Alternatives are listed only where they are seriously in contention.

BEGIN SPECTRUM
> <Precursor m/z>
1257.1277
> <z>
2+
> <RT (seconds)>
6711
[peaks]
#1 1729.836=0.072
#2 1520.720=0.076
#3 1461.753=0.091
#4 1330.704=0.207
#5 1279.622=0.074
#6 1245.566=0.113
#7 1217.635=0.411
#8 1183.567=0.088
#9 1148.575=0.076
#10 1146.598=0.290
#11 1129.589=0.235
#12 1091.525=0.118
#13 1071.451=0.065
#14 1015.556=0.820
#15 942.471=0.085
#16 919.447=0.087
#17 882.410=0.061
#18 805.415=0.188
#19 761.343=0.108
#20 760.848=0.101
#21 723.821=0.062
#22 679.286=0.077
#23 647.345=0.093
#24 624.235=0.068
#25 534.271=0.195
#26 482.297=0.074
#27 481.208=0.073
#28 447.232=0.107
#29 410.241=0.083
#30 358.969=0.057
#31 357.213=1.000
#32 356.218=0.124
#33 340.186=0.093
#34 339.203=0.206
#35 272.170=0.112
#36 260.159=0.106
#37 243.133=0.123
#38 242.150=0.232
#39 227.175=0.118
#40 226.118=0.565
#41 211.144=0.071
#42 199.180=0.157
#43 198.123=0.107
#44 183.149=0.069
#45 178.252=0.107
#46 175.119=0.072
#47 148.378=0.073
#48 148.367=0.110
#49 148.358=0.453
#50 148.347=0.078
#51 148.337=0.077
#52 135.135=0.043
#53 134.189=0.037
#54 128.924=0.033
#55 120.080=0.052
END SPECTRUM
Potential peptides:
1) LIEFGFTDEMIAMPISALSGGWK (99%)
PTMs: none; Formula: C116H177N25O33S2; Calculated mass: 2512.2382 Da; Precursor error: +1.1 ppm; Intensity explained: 35%; Bonds covered: 11 of 22; Order not fixed by the main ion series: F4-E9, P14-I15, S16-A17, G20-K23
Identified fragments: 1015.56 (y10), 1217.64 (y12), 1146.60 (y11), 1330.70 (y13), 534.27 (y5), 805.42 (y8), 199.18 (a2), 356.22 (b3), 227.18 (b2), 447.23 (y4), 647.35 (y6), 1461.75 (y14), 482.30 (int(PISAL)), 481.21 (int(EFGF)), 120.08 (Imm-F)

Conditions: Sample details: organism: Saccharomyces cerevisiae. Protein digestion was performed with trypsin. The data were collected using HCD fragmentation.